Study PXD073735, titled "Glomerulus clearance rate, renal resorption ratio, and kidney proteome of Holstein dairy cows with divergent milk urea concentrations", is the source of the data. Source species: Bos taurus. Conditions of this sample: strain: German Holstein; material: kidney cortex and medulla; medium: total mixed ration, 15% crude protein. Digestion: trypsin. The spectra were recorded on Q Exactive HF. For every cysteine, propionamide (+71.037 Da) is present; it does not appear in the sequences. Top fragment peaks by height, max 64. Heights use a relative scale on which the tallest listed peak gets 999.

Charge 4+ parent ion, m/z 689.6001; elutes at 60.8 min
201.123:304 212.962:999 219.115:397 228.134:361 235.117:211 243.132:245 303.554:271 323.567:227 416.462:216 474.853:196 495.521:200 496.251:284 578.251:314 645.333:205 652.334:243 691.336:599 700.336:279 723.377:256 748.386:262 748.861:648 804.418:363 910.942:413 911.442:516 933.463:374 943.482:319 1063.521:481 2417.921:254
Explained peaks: 496.251 y4, 652.334 y6 +GV, 723.377 y7 +A, 1063.521 y10 +PQD, 700.336 y13++ +HAQ, 748.861 y14++ +P, 578.251 b5, 691.336 b6 +I, 804.418 b7 +L, 933.463 b8 +E, 228.134 internal-VQ, 235.117 internal-PH, 243.132 internal-LE
Leading candidate: HEVPDILEVQVPHAQPQDAGVYSAR (prob. 90%)
Modified residues: none; Elemental formula: C121H187N35O39; Calculated mass: 2754.3725 Da; Error: -0.5 ppm; Explained intensity: 49%; Organism: Bos taurus